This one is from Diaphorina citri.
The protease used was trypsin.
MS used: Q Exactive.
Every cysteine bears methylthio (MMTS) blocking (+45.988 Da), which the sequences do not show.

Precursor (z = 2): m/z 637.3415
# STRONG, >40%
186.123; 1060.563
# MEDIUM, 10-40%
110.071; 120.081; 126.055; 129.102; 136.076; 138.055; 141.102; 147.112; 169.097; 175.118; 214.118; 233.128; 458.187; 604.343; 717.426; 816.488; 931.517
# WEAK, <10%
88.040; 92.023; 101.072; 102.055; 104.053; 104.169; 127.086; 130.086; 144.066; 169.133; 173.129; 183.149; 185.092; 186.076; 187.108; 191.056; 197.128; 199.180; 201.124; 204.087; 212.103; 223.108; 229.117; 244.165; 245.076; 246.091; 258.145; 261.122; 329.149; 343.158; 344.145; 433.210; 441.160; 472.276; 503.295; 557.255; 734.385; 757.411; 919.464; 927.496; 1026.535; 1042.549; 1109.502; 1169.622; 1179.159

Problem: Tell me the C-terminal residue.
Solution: Arginine (R).

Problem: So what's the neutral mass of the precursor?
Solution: Take the m/z, subtract 1.00728, multiply what remains by 2, and you get 1272.668 Da.

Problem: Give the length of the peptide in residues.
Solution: Length: 11 residues.

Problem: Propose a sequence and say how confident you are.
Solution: NVEDVITTNIR
Confidence: 0.99

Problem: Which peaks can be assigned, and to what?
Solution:
| m/z | ion |
|---|---|
| 175.118 | y1 |
| 503.295 | y4 |
| 604.343 | y5 |
| 717.426 | y6 |
| 816.488 | y7 |
| 931.517 | y8 |
| 1060.563 | y9 |
| 214.118 | b2 |
| 343.158 | b3 |
| 458.187 | b4 |
| 557.255 | b5 |
| 1042.549 | y9-H2O |
| 441.160 | b4-NH3 |
| 186.123 | a2 |
| 201.124 | internal VE-CO |
| 229.117 | internal VE |
| 245.076 | internal ED |
| 344.145 | internal VED |
| 88.040 | imm(D) |
| 102.055 | imm(E) |